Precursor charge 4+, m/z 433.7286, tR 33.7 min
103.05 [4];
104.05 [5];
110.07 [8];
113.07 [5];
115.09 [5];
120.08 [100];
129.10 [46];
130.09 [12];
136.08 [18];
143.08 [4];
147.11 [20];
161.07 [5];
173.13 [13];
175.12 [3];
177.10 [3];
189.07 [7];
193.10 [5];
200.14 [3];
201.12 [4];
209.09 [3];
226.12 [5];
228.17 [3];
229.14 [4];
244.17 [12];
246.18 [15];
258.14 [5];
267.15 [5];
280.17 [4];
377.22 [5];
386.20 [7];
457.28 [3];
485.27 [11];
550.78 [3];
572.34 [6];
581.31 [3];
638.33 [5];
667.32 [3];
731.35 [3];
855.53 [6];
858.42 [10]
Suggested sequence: AAKDVFNKGYGFGMVK
Confidence in the match: confident, 99%
Modifications: none
Elemental formula: C80H122N20O21S
Monoisotopic mass: 1730.8814 Da
Precursor error: +2.2 ppm
Matched intensity: 74%
Source protein: Non-selective voltage-gated ion channel VDAC3 (VDAC3, Q9Y277)
Location: 13-28
Protein's organism: Homo sapiens
Precursor neutral mass: 1730.885 Da
Stretches of unproven order: K3-D4, N7-K8, G9-Y10, F12-G13
Ions assigned:
120.08 → F immonium
129.10 → y1-18
147.11 → y1
136.08 → Y immonium
246.18 → y2
130.09 → y1-17
485.27 → b5
858.42 → y8
386.20 → b4
189.07 → int GM
115.09 → a2
161.07 → int GM-28
104.05 → M immonium
638.33 → y6
377.22 → y3
143.08 → b2
200.14 → int AK
581.31 → y5
550.78 → y10^2
457.28 → a5
228.17 → y2-18

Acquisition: Origin (species): Homo sapiens. Conditions of this sample: material: right atrium biopsy; clinical group: mitral valve regurgitation; fraction: 6. Digest: trypsin. Acquired on Q Exactive with HCD.